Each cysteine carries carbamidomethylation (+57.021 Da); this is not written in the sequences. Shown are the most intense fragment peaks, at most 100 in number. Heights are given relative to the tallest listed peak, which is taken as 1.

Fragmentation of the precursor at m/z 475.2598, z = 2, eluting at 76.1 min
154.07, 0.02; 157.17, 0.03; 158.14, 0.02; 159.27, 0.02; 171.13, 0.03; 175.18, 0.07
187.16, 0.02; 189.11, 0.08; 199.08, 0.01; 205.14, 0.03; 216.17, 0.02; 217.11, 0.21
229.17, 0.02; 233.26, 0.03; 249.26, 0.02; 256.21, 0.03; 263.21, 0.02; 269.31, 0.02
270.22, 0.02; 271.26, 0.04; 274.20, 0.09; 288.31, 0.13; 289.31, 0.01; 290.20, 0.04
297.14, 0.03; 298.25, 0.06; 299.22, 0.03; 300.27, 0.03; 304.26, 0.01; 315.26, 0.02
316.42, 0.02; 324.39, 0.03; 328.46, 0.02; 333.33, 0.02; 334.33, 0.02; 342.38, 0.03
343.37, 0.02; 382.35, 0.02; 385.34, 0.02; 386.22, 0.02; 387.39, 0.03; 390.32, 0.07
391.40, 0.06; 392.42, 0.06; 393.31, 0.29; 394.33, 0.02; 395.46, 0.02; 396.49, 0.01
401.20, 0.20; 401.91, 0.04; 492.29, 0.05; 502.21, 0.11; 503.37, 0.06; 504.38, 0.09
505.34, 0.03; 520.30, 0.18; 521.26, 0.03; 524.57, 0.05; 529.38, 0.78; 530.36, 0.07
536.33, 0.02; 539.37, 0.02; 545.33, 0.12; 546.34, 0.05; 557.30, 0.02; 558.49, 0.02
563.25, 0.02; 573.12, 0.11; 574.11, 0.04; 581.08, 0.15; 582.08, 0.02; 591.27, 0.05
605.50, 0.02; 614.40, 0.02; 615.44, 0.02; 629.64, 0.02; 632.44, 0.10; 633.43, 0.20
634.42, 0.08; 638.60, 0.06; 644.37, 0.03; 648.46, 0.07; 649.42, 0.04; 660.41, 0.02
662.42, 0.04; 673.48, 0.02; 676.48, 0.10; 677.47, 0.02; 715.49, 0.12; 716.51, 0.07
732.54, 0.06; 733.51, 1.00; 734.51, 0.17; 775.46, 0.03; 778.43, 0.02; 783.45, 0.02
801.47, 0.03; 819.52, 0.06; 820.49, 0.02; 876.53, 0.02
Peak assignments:
y1-H2O 157.17
y1 175.18
a2 189.11
b2 217.11
b3-H2O 256.21
y2-NH3 271.26
b3 274.20
y2 288.31
a5 492.29
b5-H2O 502.21
b5 520.30
b5 13C 521.26
y5 529.38
y5 13C 530.36
b6 591.27
b7-H2O 644.37
b7 662.42
y6 676.48
y6 13C 677.47
y7-H2O 715.49
y7 733.51
y7 13C 734.51
b8 775.46
Leading candidate: SEGFVAAIR
P(correct): 0.99
Precursor error: +2.3 ppm; Explained intensity: 51%; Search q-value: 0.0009; Species: Bdellovibrio bacteriovorus; Neutral mass: 948.505 Da; Order not shown by the fragments: S1-E2

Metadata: Sample details: organism: Bdellovibrio bacteriovorus; material: cells; extract: sucrose gradient top fraction (soluble cytosolic proteins); method: LTQ Orbitrap Velos, CID, 120 min stepped gradient. The protease used was trypsin. Fragmentation used: CID. Fragment m/z values are accurate only to about 0.5.